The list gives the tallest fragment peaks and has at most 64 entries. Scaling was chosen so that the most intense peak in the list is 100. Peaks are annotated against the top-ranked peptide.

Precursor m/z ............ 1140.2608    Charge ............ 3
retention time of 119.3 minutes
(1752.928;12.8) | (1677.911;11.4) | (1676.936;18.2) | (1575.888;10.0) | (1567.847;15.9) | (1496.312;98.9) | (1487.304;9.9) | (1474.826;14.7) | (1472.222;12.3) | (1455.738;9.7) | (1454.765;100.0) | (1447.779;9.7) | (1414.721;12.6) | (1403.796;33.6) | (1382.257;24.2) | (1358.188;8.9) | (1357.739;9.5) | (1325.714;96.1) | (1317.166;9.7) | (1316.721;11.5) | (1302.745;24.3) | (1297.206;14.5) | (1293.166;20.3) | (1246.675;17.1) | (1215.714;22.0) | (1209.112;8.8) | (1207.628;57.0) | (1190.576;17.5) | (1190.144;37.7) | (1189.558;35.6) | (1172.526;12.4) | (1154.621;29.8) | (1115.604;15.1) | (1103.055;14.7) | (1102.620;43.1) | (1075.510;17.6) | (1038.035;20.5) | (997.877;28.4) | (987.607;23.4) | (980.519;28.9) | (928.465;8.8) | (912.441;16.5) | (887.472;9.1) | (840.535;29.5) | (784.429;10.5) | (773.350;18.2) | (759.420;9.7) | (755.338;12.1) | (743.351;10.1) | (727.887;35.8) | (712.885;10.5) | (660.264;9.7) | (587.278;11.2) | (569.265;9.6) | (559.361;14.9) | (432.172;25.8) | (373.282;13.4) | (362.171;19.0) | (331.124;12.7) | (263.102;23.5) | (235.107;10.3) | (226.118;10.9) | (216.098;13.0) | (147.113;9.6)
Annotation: 1102.620 (y9) | 1189.558 (b11) | 1403.796 (y12) | 840.535 (y7) | 1302.745 (y11) | 987.607 (y8) | 1215.714 (y10) | 1676.936 (y15) | 1075.510 (b10) | 912.441 (b9) | 1115.604 (y21^2) | 559.361 (y4) | 1474.826 (y13) | 373.282 (y3) | 216.098 (int AGS) | 1172.526 (b11-17) | 587.278 (b6) | 1575.888 (y14) | 569.265 (b6-18) | 147.113 (y1)
Sequence: IGQNSSPDIYNPQAGSITTATSLDFPALWLLK
ID confidence: 0.99
Molecular formula: C155H240N38O49 | Precursor error: +4.4 ppm | Backbone bonds with an ion: 16 of 31 | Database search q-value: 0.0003 | Observed mass: 3417.761 Da

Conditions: Sample conditions: material: tempeh; extract: SDS lysate, S-Trap tryptic peptides. Cleavage enzyme: trypsin. Instrument: Orbitrap Exploris 480 (fragmentation by HCD).